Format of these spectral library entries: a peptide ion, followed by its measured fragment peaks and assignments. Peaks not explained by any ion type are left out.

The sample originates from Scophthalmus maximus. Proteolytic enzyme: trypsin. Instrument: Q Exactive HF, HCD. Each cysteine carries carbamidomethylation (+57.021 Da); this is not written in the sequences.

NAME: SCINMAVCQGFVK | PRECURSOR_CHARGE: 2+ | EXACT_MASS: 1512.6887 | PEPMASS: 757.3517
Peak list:
120.081 | 6 <imm(F)>
129.102 | 12 <y1-H2O>
130.086 | 5 <y1-NH3>
147.113 | 18 <y1>
220.075 | 16 <a2>
246.180 | 8 <y2>
248.070 | 100 <b2>
361.154 | 15 <b3>
450.272 | 14 <y4>
475.196 | 14 <b4>
578.330 | 9 <y5>
606.233 | 12 <b5>
660.246 | 7 <b6-NH3>
738.359 | 53 <y6>
837.429 | 49 <y7>
908.468 | 80 <y8>
1039.507 | 39 <y9>
1136.524 | 9 <y10-NH3>
1153.551 | 77 <y10>
1249.607 | 6 <y11-NH3>
1266.634 | 31 <y11>
ID confidence: secure, 99%

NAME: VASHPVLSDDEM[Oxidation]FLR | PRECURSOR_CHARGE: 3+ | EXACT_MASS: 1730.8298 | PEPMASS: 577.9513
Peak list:
110.071 | 81 <imm(H)>
120.081 | 81 <imm(F)>
143.118 | 44 <a2>
171.114 | 34 <b2>
175.119 | 100 <y1>
288.204 | 52 <y2>
395.202 | 36 <b4>
435.272 | 77 <y3>
511.250 | 24 <b10++>
518.308 | 55 <y4-CH4SO>
582.305 | 73 <y4>
591.325 | 60 <b6>
647.350 | 27 <y5-CH4SO>
704.409 | 44 <b7>
711.354 | 33 <y5>
762.381 | 25 <y6-CH4SO>
826.374 | 25 <y6>
941.412 | 36 <y7>
1010.429 | 27 <y8-H2O>
1021.502 | 30 <b10>
1028.439 | 25 <y8>
ID confidence: secure, 99%

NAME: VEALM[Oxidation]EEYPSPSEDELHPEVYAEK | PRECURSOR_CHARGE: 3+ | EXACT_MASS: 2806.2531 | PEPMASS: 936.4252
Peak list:
136.076 | 3 <imm(Y)>
147.113 | 4 <y1>
185.092 | 3 <PS internal>
201.124 | 4 <a2>
229.118 | 17 <b2>
261.127 | 3 <LM[Oxidation] internal>
276.157 | 2 <y2>
277.086 | 9 <M[Oxidation]E internal>
300.156 | 27 <b3>
332.162 | 5 <ALM[Oxidation] internal>
347.193 | 5 <y3>
385.246 | 5 <a4>
390.171 | 3 <LM[Oxidation]E internal>
406.127 | 9 <M[Oxidation]EE internal>
413.240 | 6 <b4>
461.206 | 5 <EALM[Oxidation] internal>
486.743 | 3 <y8++>
510.255 | 6 <y4>
519.210 | 4 <LM[Oxidation]EE internal>
560.278 | 5 <b5>
671.308 | 3 <b6-H2O>
689.315 | 7 <b6>
754.358 | 3 <b7-CH4SO>
773.350 | 3 <y13++>
818.359 | 8 <b7>
821.883 | 35 <y14++>
835.418 | 32 <y7>
865.397 | 12 <y15++>
904.930 | 6 <y16-H2O++>
905.414 | 4 <y16-NH3++>
913.927 | 100 <y16++>
915.096 | 4 <parent-CH4SO+++>
972.480 | 11 <y8>
981.420 | 6 <b8>
995.457 | 40 <y17++>
1050.981 | 6 <y18-H2O++>
1051.469 | 6 <y18-NH3++>
1059.981 | 7 <y18++>
1085.561 | 3 <y9>
1115.491 | 5 <y19-H2O++>
1124.507 | 12 <y19++>
1166.017 | 3 <y20-CH4SO++>
1166.527 | 5 <y20-CH4SO++ iso1>
1198.028 | 13 <y20++>
1214.606 | 4 <y10>
1290.079 | 3 <y22++>
1329.638 | 4 <y11>
1642.761 | 7 <y14>
1826.840 | 7 <y16>
ID confidence: secure, 99%

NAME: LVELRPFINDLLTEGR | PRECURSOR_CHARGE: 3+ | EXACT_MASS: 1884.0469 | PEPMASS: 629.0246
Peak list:
120.081 | 10 <imm(F)>
175.119 | 6 <y1>
185.165 | 52 <a2>
213.160 | 18 <b2>
232.141 | 7 <y2>
462.228 | 23 <y4>
575.313 | 30 <y5>
599.339 | 7 <b10++>
688.402 | 11 <y6>
772.436 | 19 <y13++>
803.423 | 6 <y7>
827.949 | 7 <y14-H2O++>
828.448 | 14 <y14-NH3++>
836.954 | 100 <y14++>
855.512 | 7 <b7>
886.496 | 19 <y15++>
917.477 | 7 <y8>
1197.658 | 16 <b10>
ID confidence: secure, 99%